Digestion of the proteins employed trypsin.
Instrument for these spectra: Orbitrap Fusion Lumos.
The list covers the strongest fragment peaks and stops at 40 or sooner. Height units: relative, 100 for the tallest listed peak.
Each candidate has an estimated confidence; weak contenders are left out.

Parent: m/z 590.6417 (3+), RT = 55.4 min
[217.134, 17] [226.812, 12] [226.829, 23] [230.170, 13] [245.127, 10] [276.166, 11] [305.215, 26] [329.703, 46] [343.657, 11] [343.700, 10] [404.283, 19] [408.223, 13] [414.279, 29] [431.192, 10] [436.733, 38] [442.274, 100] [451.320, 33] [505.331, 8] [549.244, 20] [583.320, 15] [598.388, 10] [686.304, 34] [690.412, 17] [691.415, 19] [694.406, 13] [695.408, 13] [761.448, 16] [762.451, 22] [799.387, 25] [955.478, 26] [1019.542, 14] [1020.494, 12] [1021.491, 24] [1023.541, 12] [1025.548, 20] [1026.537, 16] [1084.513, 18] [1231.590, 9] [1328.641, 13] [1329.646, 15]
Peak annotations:
PF-CO internal: 217.134
PF internal: 245.127
whole tag: 305.215
y5^2+: 343.657
b3^2+: 343.700
b4^2+: 408.223
a1: 414.279
PFEG internal: 431.192
b5^2+: 436.733
b1: 442.274
y4: 549.244
y5: 686.304
y6: 799.387
y8: 955.478
y9: 1084.513
y10: 1231.590
y11: 1328.641
y11 isotope: 1329.646
Candidates, best first:
* (tmtpro)-HPFEGVLHNMER (99%)
PTMs: a TMTpro tag on the N-terminus
Calculated monoisotopic mass: 1768.9004 Da
Bond coverage: 8 of 11
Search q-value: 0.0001
Measured neutral mass: 1768.903 Da
Residues the ladder does not order: N9-R12